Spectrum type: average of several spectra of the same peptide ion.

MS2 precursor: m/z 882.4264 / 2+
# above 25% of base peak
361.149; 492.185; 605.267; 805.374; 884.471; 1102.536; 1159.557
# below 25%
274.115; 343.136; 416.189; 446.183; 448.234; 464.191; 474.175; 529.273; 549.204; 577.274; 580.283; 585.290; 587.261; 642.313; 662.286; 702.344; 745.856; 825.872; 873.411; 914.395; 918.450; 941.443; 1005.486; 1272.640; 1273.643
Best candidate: LC(cam)SMIGPSIYGHSDVK
Probability: 0.99
Chemical formula: C76H122N20O24S2 | Explained intensity: 87% | Backbone bonds with an ion: 12 of 15
Matched peaks:
274.12  b2
343.14  b3-H2O
361.15  b3
448.23  y4
464.19  a4
474.18  b4-H2O
492.19  b4
577.27  a5
580.28  y11²⁺
585.29  y5
587.26  b5-H2O
605.27  b5
642.31  y6
662.29  b6
702.34  y13²⁺
745.86  y14²⁺
805.37  y7
825.87  y15²⁺
873.41  parent-H2O²⁺
918.45  y8
941.44  b9-H2O
1005.49  y9
1102.54  y10
1159.56  y11
1272.64  y12
1273.64  y12+i

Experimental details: Source organism: Zea mays. Method used for fragmentation: CID.